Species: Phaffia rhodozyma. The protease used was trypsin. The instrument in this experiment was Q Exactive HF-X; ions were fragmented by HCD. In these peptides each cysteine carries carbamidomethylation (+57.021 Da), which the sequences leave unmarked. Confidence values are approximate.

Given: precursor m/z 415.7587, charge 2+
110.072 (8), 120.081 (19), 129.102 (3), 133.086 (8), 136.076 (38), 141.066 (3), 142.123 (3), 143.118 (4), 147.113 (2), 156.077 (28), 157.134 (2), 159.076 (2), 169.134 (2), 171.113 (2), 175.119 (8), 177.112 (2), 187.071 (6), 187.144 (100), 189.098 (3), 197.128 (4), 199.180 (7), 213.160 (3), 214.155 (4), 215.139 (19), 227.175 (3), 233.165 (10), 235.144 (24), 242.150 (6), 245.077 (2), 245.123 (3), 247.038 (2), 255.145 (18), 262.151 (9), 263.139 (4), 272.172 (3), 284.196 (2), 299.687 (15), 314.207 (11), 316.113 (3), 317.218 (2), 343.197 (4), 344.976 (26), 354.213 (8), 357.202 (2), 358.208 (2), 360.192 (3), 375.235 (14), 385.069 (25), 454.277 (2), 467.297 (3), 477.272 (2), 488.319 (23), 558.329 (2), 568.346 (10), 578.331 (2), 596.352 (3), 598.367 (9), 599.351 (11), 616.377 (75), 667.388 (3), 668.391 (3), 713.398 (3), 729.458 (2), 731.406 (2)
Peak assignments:
175.119  y1
262.151  y2
375.235  y3
488.319  y4
616.377  y5
729.458  y6
215.139  b2
343.197  b3
245.123  y2-NH3
358.208  y3-NH3
598.367  y5-H2O
599.351  y5-NH3
299.687  y5-H2O^2+
197.128  b2-H2O
187.144  a2
199.180  internal IL-CO
214.155  internal LQ-CO
227.175  internal IL
242.150  internal LQ
314.207  internal ILS
Suggested sequence: TLQILSR 60%; else TIQILSR 40%